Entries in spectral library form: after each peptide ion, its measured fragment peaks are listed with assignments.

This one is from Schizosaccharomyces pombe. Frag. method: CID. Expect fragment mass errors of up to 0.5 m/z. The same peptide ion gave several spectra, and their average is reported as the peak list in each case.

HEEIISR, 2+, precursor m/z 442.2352
138.00:2
175.20:5 [y1]
176.10:4
194.10:2
204.10:2
221.20:13
222.20:2
239.10:7 [a2]
245.20:2
246.30:2
249.10:31 [b2-H2O]
250.10:5
262.30:5 [y2]
267.10:39 [b2]
268.10:5
314.30:2
357.30:2
360.20:2
375.30:12 [y3]
376.10:2 [y3 13C]
378.20:18 [b3-H2O]
379.30:2 [b3-H2O 13C]
385.60:1
396.20:7 [b3]
397.30:2 [b3 13C]
405.30:2
410.60:2
412.30:2
414.30:2
415.40:3
417.90:2
419.60:3
421.10:2
424.10:26
425.30:17
427.60:5
429.10:3
430.70:3
433.10:46 [precursor-H2O++]
433.80:17
435.70:2
471.50:2
481.10:3
488.30:23 [y4]
489.30:5 [y4 13C]
509.30:8 [b4]
510.20:2 [b4 13C]
526.80:3
539.40:1
555.40:3
583.20:2
599.40:6 [y5-H2O]
600.40:3
617.40:100 [y5]
618.40:27 [y5 13C]
622.30:6 [b5]
623.40:2 [b5 13C]
709.40:2 [b6]
710.40:2
728.40:4 [y6-H2O]
729.60:2 [y6-H2O 13C]
746.30:71 [y6]
747.50:22
756.40:2
Reliability: 99%

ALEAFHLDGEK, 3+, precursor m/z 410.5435
157.10:7 [a2]
182.10:1
185.10:7 [b2]
374.70:1
377.70:1
386.90:2
389.80:1
392.20:1
393.30:1
395.20:1
398.40:1
400.90:4
401.40:4
403.60:2
423.40:3 [y7++]
446.90:2
458.80:9 [y8++]
474.80:1
492.80:1
514.40:27 [y9-H2O++ or b5-H2O]
523.30:100 [y9++]
529.70:1
542.20:1
557.10:2
561.30:1
566.00:6
579.90:4 [y10++]
604.40:1
636.40:1
637.30:2
Reliability: 99%

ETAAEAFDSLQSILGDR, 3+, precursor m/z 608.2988
282.20:7
331.00:8 [y6++]
347.30:55 [y3]
355.30:7 [b4-H2O]
442.30:8
460.30:67 [y4]
461.50:12
484.30:10 [b5-H2O]
485.50:7
488.30:6
500.10:6
502.10:8
509.20:9
518.40:9 [b10++]
531.80:7
547.40:8
552.30:9 [y10++]
554.60:11
555.40:12 [y5-H2O or b6-H2O]
564.40:10
566.30:8
572.30:9
573.30:18 [b6]
576.20:7
578.30:7
582.40:17 [b11++]
584.50:10
585.30:10
590.40:46
591.40:100
592.40:7
593.60:22
594.60:18
596.50:33
597.00:7
599.50:30
600.10:8
616.90:16 [b12-H2O++ or y11-H2O++]
626.10:17 [y11++ or b12++]
650.00:8
652.60:18 [y12-H2O++]
656.90:9
660.60:20
661.40:19
664.40:8
673.30:56 [b13-H2O++]
673.90:10
682.30:35 [b13++]
683.40:21
687.00:14
691.30:7
695.40:9
697.70:7
702.30:7 [b7-H2O]
720.40:12 [b7]
725.10:6
726.10:10 [y13++]
729.90:20 [b14-H2O++]
739.00:82 [b14++]
739.70:13
767.60:18 [b15++]
788.50:19 [y7]
922.40:8 [b9]
1232.30:9
Reliability: 99%